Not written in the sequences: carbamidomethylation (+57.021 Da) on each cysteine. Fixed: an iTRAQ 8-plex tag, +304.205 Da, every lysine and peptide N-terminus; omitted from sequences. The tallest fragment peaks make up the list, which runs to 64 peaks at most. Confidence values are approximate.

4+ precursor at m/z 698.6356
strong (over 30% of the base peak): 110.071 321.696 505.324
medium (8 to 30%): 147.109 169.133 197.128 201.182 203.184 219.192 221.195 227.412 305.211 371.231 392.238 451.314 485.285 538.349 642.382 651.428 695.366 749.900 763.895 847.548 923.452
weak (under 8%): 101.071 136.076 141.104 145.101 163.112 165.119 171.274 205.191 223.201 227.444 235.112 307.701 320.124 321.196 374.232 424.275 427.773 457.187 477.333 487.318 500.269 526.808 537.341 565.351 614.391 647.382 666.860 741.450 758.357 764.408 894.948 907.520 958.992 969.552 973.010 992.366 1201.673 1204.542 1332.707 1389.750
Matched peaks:
451.31	y_1 +K
538.35	y_2 +S
651.43	y_3 +I
847.55	y_5 +PV
424.28	y_5²⁺
392.24	b_1 +S
505.32	b_2 +L
642.38	b_3 +H
321.70	b_3²⁺
741.45	b_4 +V
371.23	b_4²⁺
427.77	b_5²⁺ +L
969.55	b_6 +D
485.29	b_6²⁺
1332.71	b_9 +TFD
666.86	b_9²⁺
1389.75	b_10 +G
695.37	b_10²⁺
763.90	b_11²⁺ +H
894.95	b_13²⁺ +FD
923.45	b_14²⁺ +G
487.32	b_2-H2O
526.81	b_7-H2O²⁺
477.33	a_2
614.39	a_3
169.13	VP-CO internal
197.13	VP internal
320.12	FDG internal
110.07	imm H
305.21	intact tag
Likeliest peptide: SLHVLDTFDGHFDGVPVISK
Certainty: confident, 99%
Theoretical neutral mass: 2790.5166 Da; Error: -1.2 ppm; Matched intensity: 67%; Observed mass: 2790.513 Da; Residues the ladder does not order: T7-D9, F12-D13, P16-V17

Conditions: Source species: Capra hircus. Experimental condition: strain: Anhui white goat; material: ovary; itraq mix: prepubertal and pubertal ovaries. The protease used was trypsin. MS used: Q Exactive HF.